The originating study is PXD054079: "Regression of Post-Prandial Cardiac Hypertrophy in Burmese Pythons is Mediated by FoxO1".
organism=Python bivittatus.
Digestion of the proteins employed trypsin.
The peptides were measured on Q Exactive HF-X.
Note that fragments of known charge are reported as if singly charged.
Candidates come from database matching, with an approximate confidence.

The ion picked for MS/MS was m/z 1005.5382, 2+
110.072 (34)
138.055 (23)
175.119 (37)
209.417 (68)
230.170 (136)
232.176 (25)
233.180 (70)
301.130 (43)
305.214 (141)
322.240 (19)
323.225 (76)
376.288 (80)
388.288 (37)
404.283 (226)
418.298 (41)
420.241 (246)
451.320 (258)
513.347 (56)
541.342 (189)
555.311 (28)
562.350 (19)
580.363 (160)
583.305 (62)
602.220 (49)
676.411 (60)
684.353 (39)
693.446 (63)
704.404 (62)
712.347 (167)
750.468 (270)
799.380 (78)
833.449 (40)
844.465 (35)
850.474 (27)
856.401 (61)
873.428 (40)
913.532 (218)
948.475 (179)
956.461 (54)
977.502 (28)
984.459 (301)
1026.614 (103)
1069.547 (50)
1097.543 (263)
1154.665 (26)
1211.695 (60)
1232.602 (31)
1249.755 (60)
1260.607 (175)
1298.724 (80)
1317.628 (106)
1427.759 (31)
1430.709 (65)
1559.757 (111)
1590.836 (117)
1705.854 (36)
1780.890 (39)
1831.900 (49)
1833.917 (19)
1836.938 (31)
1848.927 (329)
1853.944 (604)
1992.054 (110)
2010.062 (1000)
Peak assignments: 305.21 [cleaved tag] | 420.24 [b1] | 451.32 [y1] | 555.31 [a2] | 562.35 [y2-H2O] | 580.36 [y2] | 583.31 [b2] | 684.35 [a3] | 693.45 [y3] | 712.35 [b3] | 750.47 [y4] | 799.38 [b4] | 856.40 [b5] | 913.53 [y5] | 956.46 [a6] | 984.46 [b6] | 1026.61 [y6] | 1069.55 [a7] | 1097.54 [b7] | 1154.67 [y7] | 1211.70 [y8] | 1260.61 [b8] | 1298.72 [y9] | 1317.63 [b9] | 1427.76 [y10] | 1430.71 [b10] | 1559.76 [b11] | 1590.84 [y11] | 2010.06 [parent]
Match: [+304.2071]-DYESGQLYGLEK[+304.2071]
Posterior probability: 99%
Calculated mass: 2009.0603 Da; Mass error: +0.8 ppm; Source protein: La-related protein 1B isoform X1 (LOC103063669, A0A9F5J0S8); Measured neutral mass: 2009.062 Da; Order taken from the database: none